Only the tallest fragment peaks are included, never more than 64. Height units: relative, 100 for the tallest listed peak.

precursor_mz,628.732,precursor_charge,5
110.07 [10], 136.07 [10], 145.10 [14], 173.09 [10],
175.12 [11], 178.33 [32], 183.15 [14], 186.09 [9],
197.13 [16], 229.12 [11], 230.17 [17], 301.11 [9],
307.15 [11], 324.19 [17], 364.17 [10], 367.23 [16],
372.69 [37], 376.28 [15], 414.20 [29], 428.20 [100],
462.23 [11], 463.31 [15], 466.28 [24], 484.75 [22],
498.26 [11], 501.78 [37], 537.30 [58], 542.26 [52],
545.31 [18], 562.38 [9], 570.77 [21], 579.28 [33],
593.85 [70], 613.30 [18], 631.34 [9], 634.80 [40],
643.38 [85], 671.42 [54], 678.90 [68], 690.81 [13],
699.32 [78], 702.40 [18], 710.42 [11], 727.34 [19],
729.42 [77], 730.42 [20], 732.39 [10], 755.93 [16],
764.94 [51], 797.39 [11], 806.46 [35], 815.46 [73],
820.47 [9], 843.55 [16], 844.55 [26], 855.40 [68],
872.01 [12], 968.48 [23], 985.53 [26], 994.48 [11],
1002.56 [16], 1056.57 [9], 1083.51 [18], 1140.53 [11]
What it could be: {"(tmt)-HMDGGQIDGQEITATAVLAPWPRPPPR": 0.99}
Monoisotopic mass: 3138.6236 Da | Share of listed intensity explained: 76% | Cleavages seen: 20 of 26 | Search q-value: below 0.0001 | From protein: RNA-binding protein with serine-rich domain 1 (RNPS1, Q15287) | Organism: Homo sapiens | Neutral mass: 3138.624 Da | Residues the ladder does not order: P20-R23
Peak labels: 110.07 (Imm-H) | 145.10 (int(TA-CO)) | 173.09 (int(TA)) | 175.12 (y_1) | 186.09 (int(GQ)) | 229.12 (int(ID)) | 230.17 (whole tag) | 301.11 (int(DGQ)) | 307.15 (b_3++) | 364.17 (b_5++) | 367.23 (b_1) | 428.20 (b_6++) | 466.28 (y_4) | 484.75 (b_7++) | 498.26 (b_2) | 501.78 (y_8++) | 537.30 (y_9++) | 542.26 (b_8++) | 570.77 (b_9++) | 593.85 (y_10++) | 613.30 (b_3) | 634.80 (b_10++) | 643.38 (y_11++) | 678.90 (y_12++) | 690.81 (b_11-NH3++) | 699.32 (b_11++) | 702.40 (y_6-NH3) | 727.34 (b_5) | 729.42 (y_13++) | 755.93 (y_14-H2O++) | 764.94 (y_14++) | 797.39 (b_13-H2O++) | 806.46 (y_15-H2O++) | 815.46 (y_15++) | 855.40 (b_6) | 872.01 (y_16++) | 968.48 (b_7) | 985.53 (y_8-NH3) | 1002.56 (y_8) | 1056.57 (y_9-NH3) | 1083.51 (b_8) | 1140.53 (b_9)

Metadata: This one is from Homo sapiens. Experimental condition: material: cultured cells. Proteins were proteolysed with trypsin. Note that the data were acquired on Orbitrap Fusion Lumos with HCD fragmentation.